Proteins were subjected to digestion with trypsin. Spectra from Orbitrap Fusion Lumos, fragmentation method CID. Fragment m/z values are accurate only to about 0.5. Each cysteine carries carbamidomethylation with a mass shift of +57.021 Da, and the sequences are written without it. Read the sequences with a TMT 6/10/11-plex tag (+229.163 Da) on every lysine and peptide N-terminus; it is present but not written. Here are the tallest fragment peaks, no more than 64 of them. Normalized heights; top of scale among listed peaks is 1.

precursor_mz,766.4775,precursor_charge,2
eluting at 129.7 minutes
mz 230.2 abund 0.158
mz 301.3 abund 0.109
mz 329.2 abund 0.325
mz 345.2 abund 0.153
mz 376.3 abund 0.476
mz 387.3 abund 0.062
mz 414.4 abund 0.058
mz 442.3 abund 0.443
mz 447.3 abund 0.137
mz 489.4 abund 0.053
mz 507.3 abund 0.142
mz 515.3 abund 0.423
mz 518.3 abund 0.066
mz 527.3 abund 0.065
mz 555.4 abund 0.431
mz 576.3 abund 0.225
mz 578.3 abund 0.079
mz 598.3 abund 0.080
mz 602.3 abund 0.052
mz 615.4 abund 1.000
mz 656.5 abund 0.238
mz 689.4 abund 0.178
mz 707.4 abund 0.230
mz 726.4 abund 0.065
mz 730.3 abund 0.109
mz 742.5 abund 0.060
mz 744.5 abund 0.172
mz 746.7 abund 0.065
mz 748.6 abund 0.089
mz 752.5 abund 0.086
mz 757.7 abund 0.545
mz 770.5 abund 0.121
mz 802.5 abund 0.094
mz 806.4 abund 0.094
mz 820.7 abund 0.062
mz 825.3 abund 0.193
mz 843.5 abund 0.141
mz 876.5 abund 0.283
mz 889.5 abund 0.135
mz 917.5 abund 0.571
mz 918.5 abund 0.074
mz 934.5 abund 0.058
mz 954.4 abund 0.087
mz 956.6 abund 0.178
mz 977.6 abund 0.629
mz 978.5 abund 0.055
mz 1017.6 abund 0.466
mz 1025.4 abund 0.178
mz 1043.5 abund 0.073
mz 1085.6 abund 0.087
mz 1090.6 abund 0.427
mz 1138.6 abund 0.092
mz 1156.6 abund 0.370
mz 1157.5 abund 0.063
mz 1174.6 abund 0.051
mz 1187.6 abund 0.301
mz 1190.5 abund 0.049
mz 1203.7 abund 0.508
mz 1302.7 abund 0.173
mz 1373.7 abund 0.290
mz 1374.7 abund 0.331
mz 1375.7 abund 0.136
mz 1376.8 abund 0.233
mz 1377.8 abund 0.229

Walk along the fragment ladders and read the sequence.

Precursor m/z 766.4775 at 2+ works out to 1530.940 Da neutral mass.

The y series is read from the C-terminus and starts from water plus a proton (19.018):
y1 376.3: +357.3 = K(+229.16)
y2 489.4: +113.1 = L/I
y3 576.3: +86.9 = S
y4 689.4: +113.1 = L/I
y5 802.5: +113.1 = L/I
y7 1017.6: +215.1 = perhaps N + T, or Q + S (order unknown)
The last y ion falls 514.3 short of MH+, which corresponds to perhaps E + R, or V + W, after taking off the terminal +229.16 (order unknown)

b series read N-terminus first; origin at a proton (1.007):
b(n) 515.3: +514.3 = perhaps E + R, or V + W, after taking off the terminal +229.16 (order unknown)
b(n) 602.3: +87.0 = S
b(n) 730.3: +128.0 = Q
b(n) 843.5: +113.2 = L/I
b(n) 956.6: +113.1 = L/I
b(n) 1043.5: +86.9 = S
b(n) 1156.6: +113.1 = L/I
Remaining mass between the last b ion and MH+ - H2O: 357.3 = K(+229.16)

From these steps alone: [gap 514.3]SQLLSLK. L = Leu or Ile.

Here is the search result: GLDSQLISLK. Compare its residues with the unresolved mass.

[+229.1629]-GLD accounts for the 514.3 gap (calc. 514.295).
Total: 1530.939 Da calculated, 1530.940 Da from the precursor.

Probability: 0.98
Peak assignments:
y1 376.3
y2 489.4
y3 576.3
y4 689.4
y5 802.5
y7 1017.6
b3 515.3
b4 602.3
b5 730.3
b6 843.5
b7 956.6
b8 1043.5
b9 1156.6
b6-H2O 825.3
b9-H2O 1138.6
prec-H2O(2+) 757.7
b9 isotope 1157.5